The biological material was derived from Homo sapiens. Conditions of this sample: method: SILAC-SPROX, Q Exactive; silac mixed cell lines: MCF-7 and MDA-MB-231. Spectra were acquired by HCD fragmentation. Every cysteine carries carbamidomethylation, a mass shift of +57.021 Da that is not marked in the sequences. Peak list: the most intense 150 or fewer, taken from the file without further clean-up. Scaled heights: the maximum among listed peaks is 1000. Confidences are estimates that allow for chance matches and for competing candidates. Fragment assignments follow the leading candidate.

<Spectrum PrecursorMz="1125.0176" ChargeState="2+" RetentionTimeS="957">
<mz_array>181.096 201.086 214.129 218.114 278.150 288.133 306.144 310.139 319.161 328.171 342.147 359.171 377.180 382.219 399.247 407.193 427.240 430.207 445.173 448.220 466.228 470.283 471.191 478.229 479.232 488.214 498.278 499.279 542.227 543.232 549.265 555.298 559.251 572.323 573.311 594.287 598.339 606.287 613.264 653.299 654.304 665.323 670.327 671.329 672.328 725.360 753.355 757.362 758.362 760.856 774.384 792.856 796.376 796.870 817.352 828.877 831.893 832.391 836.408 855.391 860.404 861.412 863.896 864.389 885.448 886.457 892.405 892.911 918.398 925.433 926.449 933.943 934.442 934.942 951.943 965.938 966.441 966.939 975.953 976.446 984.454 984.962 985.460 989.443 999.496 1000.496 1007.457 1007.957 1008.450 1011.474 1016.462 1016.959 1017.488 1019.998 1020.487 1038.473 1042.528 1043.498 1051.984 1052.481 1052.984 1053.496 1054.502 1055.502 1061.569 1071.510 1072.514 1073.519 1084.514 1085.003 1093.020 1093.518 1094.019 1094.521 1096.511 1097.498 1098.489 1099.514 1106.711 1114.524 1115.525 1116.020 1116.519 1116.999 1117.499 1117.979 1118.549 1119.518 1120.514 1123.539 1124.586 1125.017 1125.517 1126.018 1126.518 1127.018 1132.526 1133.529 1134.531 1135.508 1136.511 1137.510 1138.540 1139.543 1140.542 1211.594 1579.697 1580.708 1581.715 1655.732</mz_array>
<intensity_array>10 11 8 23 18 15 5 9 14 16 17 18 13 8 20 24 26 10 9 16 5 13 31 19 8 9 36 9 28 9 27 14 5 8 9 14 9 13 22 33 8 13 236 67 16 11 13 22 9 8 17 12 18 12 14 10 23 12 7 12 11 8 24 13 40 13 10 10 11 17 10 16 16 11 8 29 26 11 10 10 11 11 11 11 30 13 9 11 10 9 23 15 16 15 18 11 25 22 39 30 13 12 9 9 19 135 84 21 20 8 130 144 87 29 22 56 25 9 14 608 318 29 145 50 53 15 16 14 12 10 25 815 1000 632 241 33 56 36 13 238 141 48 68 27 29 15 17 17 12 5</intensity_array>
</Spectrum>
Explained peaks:
y2 +AQ 218.114
y3 +T 319.161
y4 +F 466.228
y6 +AG 594.287
y7 +A 665.323
y11 1135.508
y15 1579.697
b2 +RG 214.129
b3 +N 328.171
b4 +V 427.240
b5 +A 498.278
b6 +G 555.298
b7 +D 670.327
b8 +S 757.362
b9 +K 885.448
b10 +N 999.496
b11 +D 1114.524
b12 2+ +P 606.287
b15 2+ +PM(+15.99)E 792.856
b16 +A 1655.732
b17 2+ +A 863.896
b18 2+ +G 892.405
b19 2+ +F 965.938
b20 2+ +T 1016.462
b21 2+ +A 1051.984
y2-NH3 201.086
y4-H2O 448.220
y11-CH4SO 1071.510
b7-NH3 653.299
b11-H2O 1096.511
b11-NH3 1097.498
b17-NH3 2+ 855.391
b20-H2O 2+ 1007.457
a4 399.247
a5 470.283
prec-CH4SO 2+ 1093.020
prec 2+ 1125.017
int GFT-H2O 288.133
int GFT 306.144
int DPP 310.139
int PPM(+15.99) 342.147
int AGFT 377.180
int PM(+15.99)EA 445.173
int PPM(+15.99)E 471.191
int PPM(+15.99)EA 542.227
int PPM(+15.99)EAA 613.264
b5 M+1 499.279
int PPM(+15.99)EA M+1 543.232
b7-NH3 M+1 654.304
b7 M+1 671.329
b7 M+2 672.328
b8 M+1 758.362
b9 M+1 886.457
b18 2+ M+1 892.911
b19 2+ M+1 966.441
b19 2+ M+2 966.939
b10 M+1 1000.496
b20-H2O 2+ M+1 1007.957
b20-H2O 2+ M+2 1008.450
b20 2+ M+1 1016.959
b21 2+ M+1 1052.481
b21 2+ M+2 1052.984
y11-CH4SO M+1 1072.514
y11-CH4SO M+2 1073.519
prec-CH4SO 2+ M+1 1093.518
prec-CH4SO 2+ M+2 1094.019
prec-CH4SO 2+ M+3 1094.521
b11 M+1 1115.525
prec 2+ M+1 1125.517
prec 2+ M+2 1126.018
prec 2+ M+3 1126.518
y11 M+1 1136.511
y11 M+2 1137.510
y15 M+1 1580.708
y15 M+2 1581.715
Proposed sequence: RGNVAGDSKNDPPM(+15.99)EAAGFTAQ - 0.99
Calculated monoisotopic mass: 2248.0179 Da
Explained intensity: 81%
Bonds covered: 18 of 21
Neutral mass: 2248.021 Da
Order not fixed by the main ion series: R1-G2, P13-E15